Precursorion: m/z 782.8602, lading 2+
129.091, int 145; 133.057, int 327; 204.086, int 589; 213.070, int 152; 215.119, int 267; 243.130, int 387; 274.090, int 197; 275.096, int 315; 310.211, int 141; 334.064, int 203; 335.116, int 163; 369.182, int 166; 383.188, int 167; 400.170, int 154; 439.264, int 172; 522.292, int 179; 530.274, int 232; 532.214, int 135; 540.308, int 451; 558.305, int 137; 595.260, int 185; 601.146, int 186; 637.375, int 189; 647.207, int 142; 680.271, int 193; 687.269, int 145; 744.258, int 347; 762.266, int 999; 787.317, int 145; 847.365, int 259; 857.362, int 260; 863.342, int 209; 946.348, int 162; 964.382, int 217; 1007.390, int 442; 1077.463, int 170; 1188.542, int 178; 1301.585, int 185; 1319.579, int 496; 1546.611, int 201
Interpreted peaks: 133.057 [y1], 680.271 [y6], 1007.390 [y9], 243.130 [b2], 558.305 [b5], 1319.579 [b12], 439.264 [b4-H2O], 540.308 [b5-H2O], 637.375 [b6-H2O], 1301.585 [b12-H2O], 334.064 [int. CDD]
Top hit: EIITTPTETCDDIN (probable, 90%)
Mods: none; Mass error: +5.4 ppm; Explained intensity: 32%; Backbone bonds with an ion: 5 of 13; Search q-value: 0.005; Precursor neutral mass: 1563.706 Da; Stretches of unproven order: E1-I2, I3-T5, P6-E8, T9-D12

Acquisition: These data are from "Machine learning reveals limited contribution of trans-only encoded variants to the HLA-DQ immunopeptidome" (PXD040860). The sample was taken from Homo sapiens. Sample details: run type: fraction series; strain: IHW09093; material: HLA-homozygous B lymphoblastoid cells; medium: RPMI with 15% fetal bovine serum and sodium pyruvate; extract: HLA-DQ-bound peptides (SPVL3 antibody affinity eluate); fraction: RP-HPLC fraction 20. No digest: the peptides were measured without adding a protease. Source instrument: TripleTOF 5600.